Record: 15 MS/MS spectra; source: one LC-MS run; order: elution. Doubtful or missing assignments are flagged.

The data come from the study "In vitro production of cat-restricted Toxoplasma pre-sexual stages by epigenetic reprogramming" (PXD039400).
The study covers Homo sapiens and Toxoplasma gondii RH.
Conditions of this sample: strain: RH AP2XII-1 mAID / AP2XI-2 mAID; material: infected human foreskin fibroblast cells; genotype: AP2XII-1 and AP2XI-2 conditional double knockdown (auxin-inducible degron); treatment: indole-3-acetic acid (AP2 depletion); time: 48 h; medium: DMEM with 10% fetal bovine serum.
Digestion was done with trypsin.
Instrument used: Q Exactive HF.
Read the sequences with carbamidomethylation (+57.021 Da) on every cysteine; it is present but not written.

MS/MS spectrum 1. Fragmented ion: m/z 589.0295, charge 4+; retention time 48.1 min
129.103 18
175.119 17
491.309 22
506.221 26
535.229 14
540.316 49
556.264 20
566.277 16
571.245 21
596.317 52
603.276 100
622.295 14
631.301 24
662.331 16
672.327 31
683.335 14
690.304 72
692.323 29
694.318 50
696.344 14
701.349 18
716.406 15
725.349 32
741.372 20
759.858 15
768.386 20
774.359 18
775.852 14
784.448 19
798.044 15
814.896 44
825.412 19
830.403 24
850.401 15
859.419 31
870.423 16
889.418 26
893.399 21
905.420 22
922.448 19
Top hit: SAIEGEHKEEAPSQGLSPESDR
Confidence: 90%
Mass error: +2.5 ppm | Matched intensity: 23% | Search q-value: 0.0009
Peak identities:
y1 175.119
y4 506.221
y5 603.276
y12 2+ 622.295
y6 690.304
b15 2+ 775.852

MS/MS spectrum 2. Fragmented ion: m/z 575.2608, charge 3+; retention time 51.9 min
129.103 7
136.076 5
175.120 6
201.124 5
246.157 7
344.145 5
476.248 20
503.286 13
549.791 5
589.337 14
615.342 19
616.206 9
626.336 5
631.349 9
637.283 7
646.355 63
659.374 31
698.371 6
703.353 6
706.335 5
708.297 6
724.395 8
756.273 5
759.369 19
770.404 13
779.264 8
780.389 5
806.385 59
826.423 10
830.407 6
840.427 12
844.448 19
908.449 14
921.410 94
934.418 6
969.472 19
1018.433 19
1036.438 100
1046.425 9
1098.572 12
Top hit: DM[Oxidation]HTDYTGQGVDQLK
Confidence: 90%
Mass error: +5.0 ppm | Matched intensity: 16% | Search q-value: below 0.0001 | Species: Toxoplasma gondii
Peak identities:
y1-H2O 129.103
immonium Y 136.076
y4 503.286
b5 616.206
y6 659.374
y7-NH3 770.404
b6 779.264
y8 844.448

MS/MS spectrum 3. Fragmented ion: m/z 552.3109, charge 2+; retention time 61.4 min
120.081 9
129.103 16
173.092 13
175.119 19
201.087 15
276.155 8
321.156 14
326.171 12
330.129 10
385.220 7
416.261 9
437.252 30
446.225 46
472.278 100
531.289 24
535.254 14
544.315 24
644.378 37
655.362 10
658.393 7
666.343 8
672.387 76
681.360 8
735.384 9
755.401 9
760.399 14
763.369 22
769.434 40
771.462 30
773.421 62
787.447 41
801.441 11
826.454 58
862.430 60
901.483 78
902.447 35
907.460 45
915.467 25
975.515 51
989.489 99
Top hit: KMWLDAIAR
Confidence: 45%
Next best: KGSTAKENIR - 10%
Peak identities under the best match:
y1 175.119
b3 446.225
y6 658.393
y7-H2O 826.454
y8 975.515

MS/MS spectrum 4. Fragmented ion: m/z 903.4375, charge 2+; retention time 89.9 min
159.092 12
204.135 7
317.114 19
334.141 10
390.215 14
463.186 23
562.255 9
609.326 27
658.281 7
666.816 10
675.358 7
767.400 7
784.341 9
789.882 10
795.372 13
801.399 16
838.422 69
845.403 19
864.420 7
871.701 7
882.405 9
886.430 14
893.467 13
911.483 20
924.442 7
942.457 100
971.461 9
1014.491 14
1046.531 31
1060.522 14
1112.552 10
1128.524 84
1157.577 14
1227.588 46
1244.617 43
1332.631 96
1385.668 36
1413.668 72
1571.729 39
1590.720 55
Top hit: VTM[Oxidation]DVSSKPPATIEWE
Confidence: 90%
Mass error: +2.8 ppm | Matched intensity: 31% | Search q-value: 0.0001
Peak identities:
immonium W 159.092
y2 334.141
b4 463.186
b5 562.255
internal PPATIE 609.326
y7 845.403
b8 864.420
y8-H2O 924.442
y8 942.457
y10 1157.577
y11-NH3 1227.588
y11 1244.617

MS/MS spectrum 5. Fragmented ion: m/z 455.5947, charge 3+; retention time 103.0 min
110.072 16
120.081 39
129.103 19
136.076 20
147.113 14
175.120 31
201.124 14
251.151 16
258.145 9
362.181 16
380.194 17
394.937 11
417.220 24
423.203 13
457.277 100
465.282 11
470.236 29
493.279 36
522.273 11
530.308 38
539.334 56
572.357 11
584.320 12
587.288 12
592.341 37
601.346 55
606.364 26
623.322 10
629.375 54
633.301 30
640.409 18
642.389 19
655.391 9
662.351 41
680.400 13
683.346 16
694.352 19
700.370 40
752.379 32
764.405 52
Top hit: HGDIVTLGGVGALR
Confidence: 90%
Mass error: +3.7 ppm | Matched intensity: 14% | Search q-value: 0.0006
Peak identities:
immonium H 110.072
y1 175.120
b4 423.203
b5 522.273
y6 572.357
b6 623.322
y7 629.375

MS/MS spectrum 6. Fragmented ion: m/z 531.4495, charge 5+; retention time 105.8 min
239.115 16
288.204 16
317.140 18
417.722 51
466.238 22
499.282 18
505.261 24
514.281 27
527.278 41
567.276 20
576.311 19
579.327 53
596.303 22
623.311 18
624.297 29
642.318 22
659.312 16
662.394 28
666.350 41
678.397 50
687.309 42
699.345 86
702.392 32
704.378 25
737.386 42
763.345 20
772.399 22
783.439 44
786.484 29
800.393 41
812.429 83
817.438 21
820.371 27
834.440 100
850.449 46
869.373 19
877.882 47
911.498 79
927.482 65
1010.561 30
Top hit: RCPLCLVDNYDFRGETNMHQK
Confidence: 90%
Mass error: +4.4 ppm | Matched intensity: 21% | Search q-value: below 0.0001
Peak identities:
b2 317.140
a4 499.282
b4 527.278
a5 659.312
b5 687.309
y12 2+ 763.345
a6 772.399
b6 800.393
y13 2+ 820.371
y14-NH3 2+ 869.373
y14 2+ 877.882

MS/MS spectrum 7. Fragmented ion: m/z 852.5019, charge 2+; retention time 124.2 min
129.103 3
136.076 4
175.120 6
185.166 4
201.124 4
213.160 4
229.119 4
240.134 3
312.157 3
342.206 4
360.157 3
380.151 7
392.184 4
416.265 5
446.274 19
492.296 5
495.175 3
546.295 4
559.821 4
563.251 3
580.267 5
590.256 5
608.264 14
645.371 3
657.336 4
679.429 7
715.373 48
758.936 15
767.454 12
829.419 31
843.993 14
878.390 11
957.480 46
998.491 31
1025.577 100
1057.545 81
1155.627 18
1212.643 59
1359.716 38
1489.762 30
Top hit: GLPAALRPGVVQELQR
Confidence: 90%
Mass error: +2.9 ppm | Matched intensity: 24% | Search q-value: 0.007 | Species: Toxoplasma gondii
Peak identities:
y1 175.120
internal PAA 240.134
y3 416.265
b7 679.429
y14-NH3 2+ 758.936
y14 2+ 767.454
precursor-NH3 2+ 843.993
y9 1025.577

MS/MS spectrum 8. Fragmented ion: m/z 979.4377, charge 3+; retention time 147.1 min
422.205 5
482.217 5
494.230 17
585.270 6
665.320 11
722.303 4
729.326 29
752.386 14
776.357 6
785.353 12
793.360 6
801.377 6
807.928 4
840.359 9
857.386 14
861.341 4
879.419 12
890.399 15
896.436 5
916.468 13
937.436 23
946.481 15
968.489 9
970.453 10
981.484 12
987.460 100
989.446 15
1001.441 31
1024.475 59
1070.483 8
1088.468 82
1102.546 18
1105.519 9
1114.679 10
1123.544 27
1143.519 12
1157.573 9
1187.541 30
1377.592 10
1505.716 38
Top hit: VKDFVYSEGVDMESYVSGSQGSYM[Oxidation]QK
Confidence: 90%
Mass error: +0.7 ppm | Matched intensity: 46% | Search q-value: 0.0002
Peak identities:
y3 422.205
y4 585.270
y6 729.326
b14-NH3 2+ 785.353
y7-NH3 840.359
y7 857.386
y9-CH4SO 937.436
b8 968.489
y9 1001.441
y10-CH4SO 1024.475
y10 1088.468
y11-CH4SO 1123.544
y11 1187.541

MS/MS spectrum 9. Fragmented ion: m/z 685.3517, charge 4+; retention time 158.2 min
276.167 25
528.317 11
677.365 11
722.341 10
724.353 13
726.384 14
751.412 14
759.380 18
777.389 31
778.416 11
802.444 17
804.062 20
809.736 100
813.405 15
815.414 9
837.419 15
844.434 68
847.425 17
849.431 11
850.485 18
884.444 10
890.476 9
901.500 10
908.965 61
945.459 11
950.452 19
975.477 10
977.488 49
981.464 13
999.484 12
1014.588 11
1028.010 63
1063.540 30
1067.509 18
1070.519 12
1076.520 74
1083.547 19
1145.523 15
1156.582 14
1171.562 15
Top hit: TPLPFQTHEGLATAELVAGREEDTR
Confidence: 90%
Mass error: +3.9 ppm | Matched intensity: 47% | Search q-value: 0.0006 | Species: Toxoplasma gondii
Peak identities:
y2 276.167
y14 2+ 759.380
y21 3+ 777.389
y22 3+ 809.736
y16 2+ 844.434
y23 3+ 847.425
y17 2+ 908.965
y18 2+ 977.488
y19 2+ 1028.010

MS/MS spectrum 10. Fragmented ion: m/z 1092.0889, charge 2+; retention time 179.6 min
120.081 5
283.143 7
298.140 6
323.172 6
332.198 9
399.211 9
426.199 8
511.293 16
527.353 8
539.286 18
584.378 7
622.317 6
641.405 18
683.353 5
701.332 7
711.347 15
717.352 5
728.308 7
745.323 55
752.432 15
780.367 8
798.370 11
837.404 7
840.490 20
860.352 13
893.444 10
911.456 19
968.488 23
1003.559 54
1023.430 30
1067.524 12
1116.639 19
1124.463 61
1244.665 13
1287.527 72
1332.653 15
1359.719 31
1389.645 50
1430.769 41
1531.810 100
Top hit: LPEAGALTADQIYAQGGGPLLK
Confidence: 90%
Mass error: -0.1 ppm | Matched intensity: 43% | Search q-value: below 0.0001 | Species: Toxoplasma gondii
Peak identities:
internal PEA 298.140
internal PEAGA 426.199
y5 527.353
b6 539.286
y6 584.378
y7 641.405
y8-NH3 752.432
y9 840.490
y10 1003.559
b11 1067.524
y11 1116.639
y13 1359.719
y14 1430.769
y15 1531.810

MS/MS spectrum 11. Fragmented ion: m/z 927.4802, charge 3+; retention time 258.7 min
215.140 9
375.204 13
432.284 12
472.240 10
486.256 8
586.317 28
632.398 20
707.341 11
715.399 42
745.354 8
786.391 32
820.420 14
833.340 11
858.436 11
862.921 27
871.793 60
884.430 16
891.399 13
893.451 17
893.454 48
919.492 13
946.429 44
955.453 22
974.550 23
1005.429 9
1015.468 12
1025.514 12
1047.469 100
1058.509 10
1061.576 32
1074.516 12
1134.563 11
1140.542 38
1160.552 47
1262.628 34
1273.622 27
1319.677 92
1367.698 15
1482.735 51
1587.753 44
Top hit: ISDVAVCLLQQAYGGGSSDNITVLATK
Confidence: 90%
Mass error: +4.5 ppm | Matched intensity: 24% | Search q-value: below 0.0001
Peak identities:
y4 432.284
b5 486.256
y6 632.398
b7 745.354
b8 858.436
y9 974.550
y10 1061.576
y14 1319.677
y15 1482.735

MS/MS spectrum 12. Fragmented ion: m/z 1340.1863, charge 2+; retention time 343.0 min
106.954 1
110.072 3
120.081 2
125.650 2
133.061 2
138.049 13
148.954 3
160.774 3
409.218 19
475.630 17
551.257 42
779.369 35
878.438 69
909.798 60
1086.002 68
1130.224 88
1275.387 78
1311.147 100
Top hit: LM[Oxidation]LHMHVDRDPQEQVTPVKYAR
Confidence: 40%
Next best: LMLHM[Oxidation]HVDRDPQEQVTPVKYAR - 20%
Peak identities under the best match:
immonium H 110.072
y3 409.218
b6 779.369
b7 878.438

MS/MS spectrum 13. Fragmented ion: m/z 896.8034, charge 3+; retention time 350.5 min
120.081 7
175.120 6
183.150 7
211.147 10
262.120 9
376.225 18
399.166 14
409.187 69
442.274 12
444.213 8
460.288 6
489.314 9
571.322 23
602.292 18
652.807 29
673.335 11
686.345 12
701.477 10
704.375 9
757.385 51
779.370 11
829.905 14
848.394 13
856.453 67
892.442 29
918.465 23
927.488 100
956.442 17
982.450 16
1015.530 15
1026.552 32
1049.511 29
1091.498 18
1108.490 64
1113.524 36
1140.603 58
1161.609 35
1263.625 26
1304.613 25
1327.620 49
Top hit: EENDGEHALLLTLLNVAVADEPAVR
Confidence: 90%
Mass error: +4.4 ppm | Matched intensity: 49% | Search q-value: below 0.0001 | Species: Toxoplasma gondii
Peak identities:
y1 175.120
y4 442.274
y5 571.322
b11-H2O 2+ 602.292
b12-H2O 2+ 652.807
y6 686.345
y7 757.385
y8 856.453
y9 927.488
y10 1026.552
b10 1108.490
y11 1140.603
b12-H2O 1304.613

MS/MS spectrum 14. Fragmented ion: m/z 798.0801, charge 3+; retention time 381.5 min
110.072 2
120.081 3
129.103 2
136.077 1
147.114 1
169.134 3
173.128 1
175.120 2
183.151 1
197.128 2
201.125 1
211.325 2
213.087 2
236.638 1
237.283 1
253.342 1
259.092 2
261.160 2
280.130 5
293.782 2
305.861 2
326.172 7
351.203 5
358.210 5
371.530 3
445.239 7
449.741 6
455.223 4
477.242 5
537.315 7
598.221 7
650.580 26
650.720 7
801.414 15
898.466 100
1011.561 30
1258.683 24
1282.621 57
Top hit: [Gln->pyro-Glu]-QAPVEEFLTHFVLPDLQSPNK
Confidence: 90%
Mass error: +3.1 ppm | Matched intensity: 71% | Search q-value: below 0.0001 | Species: Toxoplasma gondii
Peak identities:
immonium H 110.072
immonium F 120.081
y1-H2O 129.103
y1 147.114
internal PV-CO 169.134
internal PV 197.128
internal PD 213.087
internal EE 259.092
y2 261.160
b3 280.130
internal PVE 326.172
y3 358.210
y4 445.239
y8 2+ 449.741
y7 801.414
y8 898.466
y9 1011.561
b11 1282.621

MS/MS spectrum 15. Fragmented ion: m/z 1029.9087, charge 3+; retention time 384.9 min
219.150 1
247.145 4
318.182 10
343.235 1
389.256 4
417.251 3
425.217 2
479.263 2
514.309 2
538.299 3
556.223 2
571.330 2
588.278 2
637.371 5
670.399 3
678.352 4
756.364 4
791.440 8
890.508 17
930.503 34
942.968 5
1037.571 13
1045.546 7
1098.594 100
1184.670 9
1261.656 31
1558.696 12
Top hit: VFAVPGVPQAQLVFFLLYPAPTFNQPVK
Confidence: 90%
Mass error: +1.5 ppm | Matched intensity: 73% | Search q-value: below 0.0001
Peak identities:
a2 219.150
b2 247.145
b3 318.182
y3 343.235
a4 389.256
b4 417.251
internal PQAQ 425.217
internal PGVPQ 479.263
b5 514.309
internal PQAQL 538.299
b6 571.330
internal PTFNQ 588.278
internal PQAQLV 637.371
b7 670.399
y8 930.503
y10 1098.594
y11 1261.656